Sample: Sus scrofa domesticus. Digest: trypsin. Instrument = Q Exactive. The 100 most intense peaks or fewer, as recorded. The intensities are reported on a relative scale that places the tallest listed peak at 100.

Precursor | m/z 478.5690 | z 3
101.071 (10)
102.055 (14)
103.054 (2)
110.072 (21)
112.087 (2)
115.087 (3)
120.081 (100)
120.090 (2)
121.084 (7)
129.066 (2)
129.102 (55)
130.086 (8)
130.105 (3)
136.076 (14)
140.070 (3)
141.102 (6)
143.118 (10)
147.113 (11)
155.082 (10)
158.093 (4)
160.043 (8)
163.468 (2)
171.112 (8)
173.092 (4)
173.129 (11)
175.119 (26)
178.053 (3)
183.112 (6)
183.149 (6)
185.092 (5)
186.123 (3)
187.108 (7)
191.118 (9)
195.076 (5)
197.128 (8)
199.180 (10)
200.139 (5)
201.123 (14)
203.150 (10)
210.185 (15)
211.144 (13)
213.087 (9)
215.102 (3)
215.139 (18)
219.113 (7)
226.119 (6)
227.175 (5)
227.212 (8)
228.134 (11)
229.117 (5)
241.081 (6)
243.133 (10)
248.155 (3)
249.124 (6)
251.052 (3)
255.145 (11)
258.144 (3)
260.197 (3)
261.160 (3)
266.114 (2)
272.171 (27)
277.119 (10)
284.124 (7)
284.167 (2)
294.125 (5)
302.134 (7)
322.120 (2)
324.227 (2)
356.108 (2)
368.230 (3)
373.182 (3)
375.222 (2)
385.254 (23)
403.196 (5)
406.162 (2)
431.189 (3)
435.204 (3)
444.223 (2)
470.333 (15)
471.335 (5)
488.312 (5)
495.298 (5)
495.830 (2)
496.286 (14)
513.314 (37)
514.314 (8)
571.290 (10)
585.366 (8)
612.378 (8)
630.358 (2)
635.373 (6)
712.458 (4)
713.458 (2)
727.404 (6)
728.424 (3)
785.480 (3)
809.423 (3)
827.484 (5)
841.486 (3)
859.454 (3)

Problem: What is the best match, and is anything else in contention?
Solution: ETAFEEDVQLPR
Reliability: 99%

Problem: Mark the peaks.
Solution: 120.081 Imm-F | 513.314 y_4 | 272.171 y_2 | 175.119 y_1 | 385.254 y_3 | 496.286 y_4-NH3 | 102.055 a_1 | 255.145 y_2-NH3 | 101.071 Imm-Q | 213.087 b_2-H2O | 612.378 y_5 | 514.314 y_4+i | 121.084 Imm-F+i | 302.134 b_3 | 284.124 b_3-H2O | 727.404 y_6 | 158.093 y_1-NH3 | 431.189 b_4-H2O | 368.230 y_3-NH3 | 112.087 Imm-R-NH3 | 406.162 int(FEE)